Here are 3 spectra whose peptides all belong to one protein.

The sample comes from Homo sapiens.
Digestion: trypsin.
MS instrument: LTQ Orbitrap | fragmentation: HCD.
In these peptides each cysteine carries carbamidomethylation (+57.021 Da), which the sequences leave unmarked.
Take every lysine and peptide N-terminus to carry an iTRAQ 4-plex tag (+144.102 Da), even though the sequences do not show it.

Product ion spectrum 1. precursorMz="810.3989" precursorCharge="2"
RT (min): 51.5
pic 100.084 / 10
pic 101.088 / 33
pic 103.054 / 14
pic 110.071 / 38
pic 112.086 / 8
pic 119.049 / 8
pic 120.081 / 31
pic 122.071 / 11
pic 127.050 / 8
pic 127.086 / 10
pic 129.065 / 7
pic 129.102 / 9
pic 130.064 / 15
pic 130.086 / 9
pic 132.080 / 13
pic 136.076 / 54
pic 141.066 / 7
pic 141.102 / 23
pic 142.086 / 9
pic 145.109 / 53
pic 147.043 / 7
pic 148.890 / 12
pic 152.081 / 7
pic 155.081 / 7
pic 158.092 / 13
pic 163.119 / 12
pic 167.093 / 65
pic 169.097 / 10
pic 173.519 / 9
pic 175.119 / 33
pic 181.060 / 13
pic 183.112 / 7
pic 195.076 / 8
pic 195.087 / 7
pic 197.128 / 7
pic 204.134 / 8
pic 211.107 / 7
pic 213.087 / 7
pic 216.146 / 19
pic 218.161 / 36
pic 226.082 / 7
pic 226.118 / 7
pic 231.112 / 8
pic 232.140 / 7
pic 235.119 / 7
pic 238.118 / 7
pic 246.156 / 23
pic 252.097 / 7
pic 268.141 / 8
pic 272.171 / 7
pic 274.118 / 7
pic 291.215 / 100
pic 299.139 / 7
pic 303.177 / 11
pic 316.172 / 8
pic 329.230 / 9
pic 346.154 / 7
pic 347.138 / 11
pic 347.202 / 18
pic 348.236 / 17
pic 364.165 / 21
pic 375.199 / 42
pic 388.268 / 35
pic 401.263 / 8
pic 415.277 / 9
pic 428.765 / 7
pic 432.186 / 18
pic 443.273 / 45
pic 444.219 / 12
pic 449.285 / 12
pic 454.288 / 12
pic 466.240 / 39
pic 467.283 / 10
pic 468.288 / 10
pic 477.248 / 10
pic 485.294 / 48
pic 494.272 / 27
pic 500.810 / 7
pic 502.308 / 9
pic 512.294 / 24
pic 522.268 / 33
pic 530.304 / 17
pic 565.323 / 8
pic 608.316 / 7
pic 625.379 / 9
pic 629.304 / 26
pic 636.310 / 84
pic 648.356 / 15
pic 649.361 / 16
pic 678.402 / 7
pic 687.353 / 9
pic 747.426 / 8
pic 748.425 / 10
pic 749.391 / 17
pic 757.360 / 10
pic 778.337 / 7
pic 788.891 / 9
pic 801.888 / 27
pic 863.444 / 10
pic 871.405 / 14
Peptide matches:
1. TEFNLNQYYQR	confident, 99%
Identified fragments: 636.310: b(4), 136.076: immonium Y, 145.109: cleaved tag, 375.199: b(2), 466.240: y(3), 218.161: a(1), 522.268: b(3), 175.119: y(1), 120.081: immonium F, 494.272: a(3), 801.888: prec-NH3++, 629.304: y(4), 246.156: b(1), 347.202: a(2), 749.391: b(5), 871.405: y(6), 158.092: y(1)-NH3, 303.177: y(2), 863.444: b(6), 757.360: y(5), 112.086: immonium R-NH3, 608.316: a(4)

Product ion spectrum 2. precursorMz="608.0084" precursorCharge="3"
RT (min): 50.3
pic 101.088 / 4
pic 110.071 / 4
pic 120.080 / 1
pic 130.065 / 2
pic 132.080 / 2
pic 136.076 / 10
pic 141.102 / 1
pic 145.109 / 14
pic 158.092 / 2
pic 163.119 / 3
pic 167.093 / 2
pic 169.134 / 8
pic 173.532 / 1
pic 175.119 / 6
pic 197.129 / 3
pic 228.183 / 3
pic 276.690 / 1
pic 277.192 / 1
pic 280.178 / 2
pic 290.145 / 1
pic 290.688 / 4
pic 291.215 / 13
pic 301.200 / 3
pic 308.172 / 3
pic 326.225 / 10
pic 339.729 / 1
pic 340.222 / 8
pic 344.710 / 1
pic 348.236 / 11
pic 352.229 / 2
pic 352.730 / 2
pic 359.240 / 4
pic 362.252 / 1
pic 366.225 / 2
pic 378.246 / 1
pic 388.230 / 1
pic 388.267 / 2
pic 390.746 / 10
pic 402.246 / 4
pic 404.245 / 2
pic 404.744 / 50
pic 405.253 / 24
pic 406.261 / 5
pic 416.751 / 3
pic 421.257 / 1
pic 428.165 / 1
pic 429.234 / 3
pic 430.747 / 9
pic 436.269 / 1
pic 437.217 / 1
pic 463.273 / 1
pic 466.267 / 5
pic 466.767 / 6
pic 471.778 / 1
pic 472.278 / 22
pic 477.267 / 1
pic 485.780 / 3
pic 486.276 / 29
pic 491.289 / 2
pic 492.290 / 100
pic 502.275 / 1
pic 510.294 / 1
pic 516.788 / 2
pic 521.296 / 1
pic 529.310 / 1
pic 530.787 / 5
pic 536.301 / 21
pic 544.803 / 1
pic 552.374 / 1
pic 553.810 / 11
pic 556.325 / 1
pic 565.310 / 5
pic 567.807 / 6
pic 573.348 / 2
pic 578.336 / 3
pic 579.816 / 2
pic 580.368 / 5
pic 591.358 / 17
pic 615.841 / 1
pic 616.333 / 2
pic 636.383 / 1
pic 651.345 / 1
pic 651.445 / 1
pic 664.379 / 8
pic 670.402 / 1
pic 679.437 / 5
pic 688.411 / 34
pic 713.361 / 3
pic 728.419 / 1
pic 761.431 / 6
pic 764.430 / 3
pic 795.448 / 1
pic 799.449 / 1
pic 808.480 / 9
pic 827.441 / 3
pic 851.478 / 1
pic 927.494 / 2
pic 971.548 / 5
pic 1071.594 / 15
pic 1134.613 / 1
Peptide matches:
1. YKVEYYPVSGGK	confident, 99%
Identified fragments: 492.290: y(4), 404.744: b(4)++, 688.411: y(6), 486.276: b(5)++, 591.358: y(5), 145.109: cleaved tag, 291.215: y(1), 348.236: y(2), 136.076: immonium Y, 808.480: b(4), 340.222: b(3)++, 664.379: int KVEY, 169.134: int PV-CO, 567.807: b(6)++, 580.368: b(2), 679.437: b(3), 971.548: b(5), 290.688: b(2)++, 197.129: int PV, 308.172: b(1), 616.333: b(7)++, 280.178: a(1), 573.348: y(5)-H2O, 670.402: y(6)-H2O, 344.710: y(6)++, 477.267: b(5)-H2O++, 1134.613: b(6), 552.374: a(2), 851.478: y(7), 651.445: a(3), 388.230: y(3)-NH3

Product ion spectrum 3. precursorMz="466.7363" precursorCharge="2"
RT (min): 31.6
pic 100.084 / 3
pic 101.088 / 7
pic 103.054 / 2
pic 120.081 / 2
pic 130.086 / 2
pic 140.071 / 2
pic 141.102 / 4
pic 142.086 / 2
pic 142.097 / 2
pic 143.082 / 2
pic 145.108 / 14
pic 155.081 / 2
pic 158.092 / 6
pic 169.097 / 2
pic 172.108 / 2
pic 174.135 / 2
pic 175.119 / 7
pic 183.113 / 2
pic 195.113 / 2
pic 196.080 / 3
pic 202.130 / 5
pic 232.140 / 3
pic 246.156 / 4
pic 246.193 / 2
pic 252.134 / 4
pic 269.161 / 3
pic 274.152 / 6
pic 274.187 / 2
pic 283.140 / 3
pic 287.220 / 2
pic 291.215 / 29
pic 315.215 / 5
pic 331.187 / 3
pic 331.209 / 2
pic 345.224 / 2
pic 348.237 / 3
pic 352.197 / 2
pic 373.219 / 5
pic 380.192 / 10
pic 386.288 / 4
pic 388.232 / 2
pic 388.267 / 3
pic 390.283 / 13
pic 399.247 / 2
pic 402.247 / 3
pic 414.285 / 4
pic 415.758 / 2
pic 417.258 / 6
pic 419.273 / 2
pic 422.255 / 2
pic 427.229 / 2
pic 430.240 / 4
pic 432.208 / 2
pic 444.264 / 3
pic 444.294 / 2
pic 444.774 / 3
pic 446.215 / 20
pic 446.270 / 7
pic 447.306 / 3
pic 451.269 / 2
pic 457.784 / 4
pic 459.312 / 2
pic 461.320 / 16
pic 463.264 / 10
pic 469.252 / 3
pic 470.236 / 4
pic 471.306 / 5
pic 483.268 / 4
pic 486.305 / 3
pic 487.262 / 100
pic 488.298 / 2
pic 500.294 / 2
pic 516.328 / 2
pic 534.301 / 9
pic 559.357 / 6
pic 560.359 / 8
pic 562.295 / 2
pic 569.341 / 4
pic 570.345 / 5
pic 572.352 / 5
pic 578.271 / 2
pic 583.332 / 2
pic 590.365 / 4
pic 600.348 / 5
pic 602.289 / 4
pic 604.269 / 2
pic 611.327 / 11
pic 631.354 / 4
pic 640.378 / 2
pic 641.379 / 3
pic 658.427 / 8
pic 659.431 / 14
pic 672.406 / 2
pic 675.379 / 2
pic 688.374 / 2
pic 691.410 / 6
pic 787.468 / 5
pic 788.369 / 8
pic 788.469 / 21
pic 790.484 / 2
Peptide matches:
1. WDPASGR	fairly confident, 90%
Identified fragments: 487.262: y(5), 446.215: b(2), 145.108: cleaved tag, 175.119: y(1), 158.092: y(1)-NH3, 602.289: y(6), 470.236: y(5)-NH3, 469.252: y(5)-H2O, 232.140: y(2), 331.187: b(1)

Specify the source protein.
Collagen alpha-1(XII) chain (COL12A1, Q99715).